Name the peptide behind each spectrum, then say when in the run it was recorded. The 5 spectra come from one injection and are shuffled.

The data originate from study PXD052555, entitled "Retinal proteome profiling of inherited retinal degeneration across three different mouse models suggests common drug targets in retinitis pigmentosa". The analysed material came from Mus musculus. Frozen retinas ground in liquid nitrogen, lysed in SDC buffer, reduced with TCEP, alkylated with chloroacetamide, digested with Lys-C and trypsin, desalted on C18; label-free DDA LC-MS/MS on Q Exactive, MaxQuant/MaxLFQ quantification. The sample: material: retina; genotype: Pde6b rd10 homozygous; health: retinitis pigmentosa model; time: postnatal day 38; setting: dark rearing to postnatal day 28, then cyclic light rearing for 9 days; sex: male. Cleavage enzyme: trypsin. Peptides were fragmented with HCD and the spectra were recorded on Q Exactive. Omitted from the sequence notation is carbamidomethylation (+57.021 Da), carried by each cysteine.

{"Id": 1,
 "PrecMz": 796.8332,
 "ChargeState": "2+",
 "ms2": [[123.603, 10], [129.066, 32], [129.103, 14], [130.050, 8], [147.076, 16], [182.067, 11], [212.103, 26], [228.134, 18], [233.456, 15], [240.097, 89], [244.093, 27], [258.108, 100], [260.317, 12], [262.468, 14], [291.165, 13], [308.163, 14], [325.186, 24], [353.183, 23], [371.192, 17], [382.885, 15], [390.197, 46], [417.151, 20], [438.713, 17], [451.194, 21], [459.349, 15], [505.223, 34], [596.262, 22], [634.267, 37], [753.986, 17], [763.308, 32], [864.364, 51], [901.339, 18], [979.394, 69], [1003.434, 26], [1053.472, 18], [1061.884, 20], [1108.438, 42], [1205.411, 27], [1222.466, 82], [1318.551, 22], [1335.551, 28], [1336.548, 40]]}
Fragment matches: y1-H2O (129.103), internal-IN (228.134), b2-H2O (240.097), internal-NE (244.093), b2 (258.108), b3-H2O (353.183), b3 (371.192), y4 (390.197), y5 (505.223), b5-H2O (596.262), y6 (634.267), y7 (763.308), y8 (864.364), y11 (1222.466), y12 (1335.551), y12 isotope (1336.548)
Possible identities: {"EQINEDTEEDGGEK": "99%"}
Recorded at 23.8 min

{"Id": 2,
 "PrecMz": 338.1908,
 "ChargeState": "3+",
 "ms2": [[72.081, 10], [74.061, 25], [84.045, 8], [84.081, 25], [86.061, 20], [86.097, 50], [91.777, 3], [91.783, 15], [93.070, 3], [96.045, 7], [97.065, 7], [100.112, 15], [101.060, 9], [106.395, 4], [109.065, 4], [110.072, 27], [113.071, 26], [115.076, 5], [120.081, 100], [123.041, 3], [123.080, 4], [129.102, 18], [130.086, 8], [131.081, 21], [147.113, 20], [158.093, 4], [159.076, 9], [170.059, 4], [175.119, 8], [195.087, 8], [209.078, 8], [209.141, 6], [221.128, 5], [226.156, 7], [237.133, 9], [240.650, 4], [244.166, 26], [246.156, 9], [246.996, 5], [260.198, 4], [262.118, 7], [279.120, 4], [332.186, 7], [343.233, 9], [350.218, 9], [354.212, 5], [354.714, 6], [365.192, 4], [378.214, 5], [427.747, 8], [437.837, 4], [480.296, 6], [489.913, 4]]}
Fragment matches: imm(V) (72.081), y1^2 (74.061), imm(K-NH3) (84.081), imm(L/I) (86.097), imm(H) (110.072), imm(F) (120.081), y1-H2O (129.102), y1-NH3 (130.086), a2 (131.081), y1 (147.113), b2 (159.076), internal-HV-CO (209.141), y2-H2O (226.156), internal-HV (237.133), y4^2 (240.650), y2 (244.166), internal-FN (262.118), precursor-H2O^3 (332.186), y3 (343.233), internal-IHV (350.218), y6^2 (354.212), internal-NIH (365.192), y7^2 (427.747), y4 (480.296)
Possible identities: {"GTFNIHVPK": "99%"}
Recorded at 59.7 min

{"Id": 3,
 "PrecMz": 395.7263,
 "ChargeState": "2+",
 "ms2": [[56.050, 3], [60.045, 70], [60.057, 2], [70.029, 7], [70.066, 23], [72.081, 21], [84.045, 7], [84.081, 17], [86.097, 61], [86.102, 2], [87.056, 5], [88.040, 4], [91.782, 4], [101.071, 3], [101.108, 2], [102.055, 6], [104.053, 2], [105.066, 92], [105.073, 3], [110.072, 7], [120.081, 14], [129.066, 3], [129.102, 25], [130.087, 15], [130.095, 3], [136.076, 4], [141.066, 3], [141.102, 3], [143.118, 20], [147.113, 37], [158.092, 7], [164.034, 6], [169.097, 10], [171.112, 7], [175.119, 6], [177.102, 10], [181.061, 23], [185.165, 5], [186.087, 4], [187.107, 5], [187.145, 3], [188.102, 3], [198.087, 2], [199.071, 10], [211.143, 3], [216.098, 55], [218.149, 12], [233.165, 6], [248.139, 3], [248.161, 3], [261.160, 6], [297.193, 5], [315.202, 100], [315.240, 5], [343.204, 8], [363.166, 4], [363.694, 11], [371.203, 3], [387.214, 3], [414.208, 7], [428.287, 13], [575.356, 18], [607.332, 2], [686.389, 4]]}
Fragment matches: a1 (60.045), imm(P) (70.066), imm(Q-NH3) (84.045), imm(K-NH3) (84.081), imm(L/I) (86.097), imm(Q) (101.071), imm(K) (101.108), imm(F) (120.081), y1-H2O (129.102), y1-NH3 (130.087), internal-PA-CO (141.102), y1 (147.113), internal-PA (169.097), a2 (188.102), b2-H2O (198.087), b2-NH3 (199.071), internal-LP (211.143), b2 (216.098), y2 (218.149), internal-FL-CO (233.165), internal-FL (261.160), y3-H2O (297.193), y3 (315.202), b3 (363.166), precursor-NH3^2 (387.214), y4 (428.287), y5 (575.356), y6-NH3 (686.389)
Possible identities: {"SQFLPAK": "99%"}
Recorded at 39.5 min

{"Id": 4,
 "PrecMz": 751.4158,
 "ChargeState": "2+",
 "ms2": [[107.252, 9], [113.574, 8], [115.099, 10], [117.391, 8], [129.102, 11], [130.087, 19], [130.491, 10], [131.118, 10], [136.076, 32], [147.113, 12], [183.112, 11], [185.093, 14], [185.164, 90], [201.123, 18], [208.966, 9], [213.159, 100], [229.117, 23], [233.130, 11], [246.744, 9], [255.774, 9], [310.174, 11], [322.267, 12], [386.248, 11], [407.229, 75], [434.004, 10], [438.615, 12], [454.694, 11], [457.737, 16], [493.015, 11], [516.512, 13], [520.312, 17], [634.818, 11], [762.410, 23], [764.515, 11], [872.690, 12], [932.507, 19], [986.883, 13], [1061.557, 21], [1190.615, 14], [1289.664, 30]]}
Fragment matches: y1-H2O (129.102), y1-NH3 (130.087), imm(Y) (136.076), y1 (147.113), a2 (185.164), internal-VE-CO (201.123), b2 (213.159), internal-VE (229.117), y2 (310.174), y3 (407.229), y4 (520.312), y6 (762.410), y8 (932.507), y9 (1061.557), y10 (1190.615), y11 (1289.664)
Possible identities: {"LVVEEGLNQLPYK": "99%"}
Recorded at 90.9 min

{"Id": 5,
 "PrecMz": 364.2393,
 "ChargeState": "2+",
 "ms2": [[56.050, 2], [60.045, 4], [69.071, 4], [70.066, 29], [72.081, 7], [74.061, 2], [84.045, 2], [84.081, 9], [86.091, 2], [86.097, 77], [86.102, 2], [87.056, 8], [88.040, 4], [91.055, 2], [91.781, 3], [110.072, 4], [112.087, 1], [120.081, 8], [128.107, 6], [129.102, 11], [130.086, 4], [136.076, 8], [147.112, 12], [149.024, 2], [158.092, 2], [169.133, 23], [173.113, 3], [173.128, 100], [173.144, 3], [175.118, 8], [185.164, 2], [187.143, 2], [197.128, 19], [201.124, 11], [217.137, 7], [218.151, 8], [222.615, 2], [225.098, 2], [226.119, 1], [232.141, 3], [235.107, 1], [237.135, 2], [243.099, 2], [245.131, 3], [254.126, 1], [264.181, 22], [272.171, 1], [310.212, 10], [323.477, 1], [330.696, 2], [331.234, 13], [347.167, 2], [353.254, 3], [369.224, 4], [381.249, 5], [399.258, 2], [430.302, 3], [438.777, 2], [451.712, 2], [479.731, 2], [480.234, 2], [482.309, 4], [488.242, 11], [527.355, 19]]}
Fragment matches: a1 (60.045), imm(P) (70.066), imm(V) (72.081), imm(K-NH3) (84.081), imm(L/I) (86.097), y1-H2O (129.102), y1-NH3 (130.086), y1 (147.112), internal-PV-CO (169.133), a2 (173.128), internal-PV (197.128), b2 (201.124), y2 (218.151), y5^2 (264.181), internal-IPV (310.212), y3 (331.234), internal-PVLA (381.249), y4 (430.302), y5 (527.355)
Possible identities: {"SIPVLAK": "95%"}
Recorded at 48.3 min